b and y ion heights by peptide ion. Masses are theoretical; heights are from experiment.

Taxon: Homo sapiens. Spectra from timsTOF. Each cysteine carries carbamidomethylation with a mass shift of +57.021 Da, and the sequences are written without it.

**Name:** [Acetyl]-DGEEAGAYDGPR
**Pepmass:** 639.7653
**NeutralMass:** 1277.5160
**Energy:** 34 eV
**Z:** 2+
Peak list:
1064.464 | 0.420 <y10>
950.337 | 0.427 <b9>
935.422 | 0.092 <y9>
806.379 | 0.595 <y8>
735.342 | 0.779 <y7>
678.321 | 0.382 <y6>
607.283 | 0.489 <y5>
444.220 | 0.366 <y4>
329.193 | 1.000 <y3>
272.172 | 0.550 <y2>
$$$$

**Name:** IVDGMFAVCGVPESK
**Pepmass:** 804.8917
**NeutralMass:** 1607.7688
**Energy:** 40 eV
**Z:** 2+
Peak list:
1396.624 | 0.150 <y13>
1281.597 | 0.281 <y12>
1149.543 | 0.231 <b11>
1093.535 | 0.325 <y10>
946.466 | 0.394 <y9>
875.429 | 0.419 <y8>
833.423 | 0.206 <b8>
776.361 | 0.506 <y7>
734.354 | 0.281 <b7>
616.330 | 0.312 <y6>
559.309 | 0.281 <y5>
516.249 | 0.119 <b5>
460.240 | 1.000 <y4>
385.208 | 0.312 <b4>
363.187 | 0.631 <y3>
328.187 | 0.363 <b3>
234.145 | 0.312 <y2>
$$$$

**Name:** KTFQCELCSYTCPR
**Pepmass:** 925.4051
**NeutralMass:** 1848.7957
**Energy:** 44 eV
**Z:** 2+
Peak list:
1185.503 | 0.250 <y9>
1067.465 | 0.875 <b8>
1056.460 | 0.625 <y8>
943.376 | 0.975 <y7>
907.434 | 0.312 <b7>
794.350 | 0.650 <b6>
783.345 | 0.275 <y6>
665.308 | 0.725 <b5>
533.250 | 1.000 <y4>
505.277 | 0.688 <b4>
377.218 | 0.788 <b3>
$$$$

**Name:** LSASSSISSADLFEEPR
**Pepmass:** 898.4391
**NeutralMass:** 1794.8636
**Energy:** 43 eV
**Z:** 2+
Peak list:
1437.686 | 0.555 <y13>
1350.654 | 0.297 <y12>
1266.621 | 0.277 <b13>
1263.622 | 0.356 <y11>
1150.537 | 0.664 <y10>
1063.505 | 0.574 <y9>
1006.469 | 0.475 <b11>
976.473 | 0.683 <y8>
905.436 | 0.406 <y7>
891.442 | 0.317 <b10>
790.409 | 0.238 <y6>
733.373 | 0.564 <b8>
677.325 | 0.683 <y5>
646.341 | 0.792 <b7>
533.257 | 0.465 <b6>
530.257 | 0.664 <y4>
446.225 | 1.000 <b5>
359.193 | 0.317 <b4>
272.172 | 0.644 <y2>
272.160 | 0.713 <b3>
$$$$

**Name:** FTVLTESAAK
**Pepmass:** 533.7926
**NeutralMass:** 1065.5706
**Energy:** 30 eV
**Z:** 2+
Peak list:
919.509 | 0.033 <y9>
818.462 | 1.000 <y8>
719.393 | 0.606 <y7>
606.309 | 0.668 <y6>
505.262 | 0.522 <y5>
376.219 | 0.252 <y4>
348.192 | 0.270 <b3>
289.187 | 0.135 <y3>
249.123 | 0.182 <b2>
$$$$

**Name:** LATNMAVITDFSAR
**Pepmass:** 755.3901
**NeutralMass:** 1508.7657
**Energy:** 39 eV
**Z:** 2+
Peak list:
1396.689 | 0.036 <y13>
1177.592 | 0.196 <b11>
1110.561 | 0.123 <y10>
979.521 | 0.177 <y9>
908.484 | 0.239 <y8>
809.415 | 1.000 <y7>
701.365 | 0.225 <b7>
696.331 | 0.703 <y6>
602.297 | 0.217 <b6>
595.283 | 0.323 <y5>
531.260 | 0.518 <b5>
480.257 | 0.192 <y4>
400.219 | 0.177 <b4>
333.188 | 0.515 <y3>
$$$$

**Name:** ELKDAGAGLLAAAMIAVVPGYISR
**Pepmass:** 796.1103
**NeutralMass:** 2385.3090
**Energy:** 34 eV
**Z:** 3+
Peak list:
1181.652 | 0.469 <b13>
1110.615 | 0.061 <b12>
1074.631 | 0.503 <y10>
1039.578 | 0.401 <b11>
968.541 | 0.395 <b10>
961.547 | 0.782 <y9>
890.509 | 0.435 <y8>
855.457 | 0.755 <b9>
798.445 | 0.640 <b17^2>
791.441 | 0.626 <y7>
748.911 | 0.190 <b16^2>
713.392 | 0.877 <b15^2>
692.373 | 0.497 <y6>
685.352 | 0.564 <b7>
656.850 | 1.000 <b14^2>
595.320 | 0.333 <y5>
591.330 | 0.701 <b13^2>
555.811 | 0.714 <b12^2>
520.293 | 0.585 <b11^2>
262.151 | 0.497 <y2>
$$$$

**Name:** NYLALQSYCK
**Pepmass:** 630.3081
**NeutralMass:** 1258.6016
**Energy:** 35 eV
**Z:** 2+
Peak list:
982.503 | 0.423 <y8>
869.419 | 1.000 <y7>
798.381 | 0.392 <y6>
790.409 | 0.855 <b7>
703.377 | 0.567 <b6>
685.297 | 0.742 <y5>
557.239 | 0.722 <y4>
470.207 | 0.619 <y3>
462.235 | 0.577 <b4>
391.198 | 0.752 <b3>
307.143 | 0.794 <y2>
278.114 | 0.742 <b2>
$$$$

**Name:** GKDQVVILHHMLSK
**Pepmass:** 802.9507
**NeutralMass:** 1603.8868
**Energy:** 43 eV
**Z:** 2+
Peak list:
1419.778 | 0.465 <y12>
1371.757 | 0.370 <b12>
1176.692 | 0.488 <y10>
1127.632 | 0.244 <b10>
1077.624 | 0.409 <y9>
990.573 | 0.842 <b9>
978.555 | 0.653 <y8>
865.471 | 0.583 <y7>
853.514 | 0.449 <b8>
752.387 | 0.590 <y6>
740.430 | 0.465 <b7>
627.346 | 0.441 <b6>
615.328 | 0.599 <y5>
528.278 | 0.740 <b5>
478.269 | 0.779 <y4>
347.229 | 0.630 <y3>
301.151 | 1.000 <b3>
186.124 | 0.638 <b2>
$$$$